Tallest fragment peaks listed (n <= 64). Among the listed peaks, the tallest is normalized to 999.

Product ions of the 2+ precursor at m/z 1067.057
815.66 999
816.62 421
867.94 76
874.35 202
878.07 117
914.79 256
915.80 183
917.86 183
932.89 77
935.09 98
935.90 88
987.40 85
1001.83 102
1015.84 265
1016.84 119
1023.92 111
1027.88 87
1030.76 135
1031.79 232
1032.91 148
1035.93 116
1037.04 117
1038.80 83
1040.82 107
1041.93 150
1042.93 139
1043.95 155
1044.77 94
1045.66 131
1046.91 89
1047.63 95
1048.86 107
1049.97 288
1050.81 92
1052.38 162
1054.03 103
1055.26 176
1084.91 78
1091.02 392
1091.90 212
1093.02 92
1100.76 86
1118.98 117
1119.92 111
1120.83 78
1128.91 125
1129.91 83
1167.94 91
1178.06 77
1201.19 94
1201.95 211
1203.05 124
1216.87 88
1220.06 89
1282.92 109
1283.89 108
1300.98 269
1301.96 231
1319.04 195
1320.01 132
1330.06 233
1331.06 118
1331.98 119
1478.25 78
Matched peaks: 815.66: y7, 914.79: y8, 1015.84: y9, 1128.91: y10, 874.35: y16++, 917.86: y17++, 1023.92: y19++, 1319.04: b13, 1100.76: b11-H2O, 1300.98: b13-H2O, 816.62: y7 13C, 915.80: y8 13C, 1016.84: y9 13C, 1129.91: y10 13C, 1301.96: b13-H2O 13C, 1320.01: b13 13C
What it could be:
  SLVSPTADSFLTVPTDVVER (highly likely)
Modifications: none | Molecular formula: C94H153N23O33 | Monoisotopic mass: 2132.1001 Da | Explained intensity: 39% | Cleavages seen: 7 of 19 | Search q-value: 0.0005 | Measured neutral mass: 2132.099 Da

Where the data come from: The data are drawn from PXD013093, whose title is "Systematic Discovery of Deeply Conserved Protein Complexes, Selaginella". This one is from Selaginella moellendorffii. Recorded for this sample: run type: fraction series; material: green tissue; extract: native protein extract, size exclusion chromatography; fraction: SEC fraction 20. Enzyme used for proteolysis: trypsin. MS/MS acquired on Orbitrap Fusion Lumos. Fragments were measured at unit resolution, so match them within 0.5 m/z.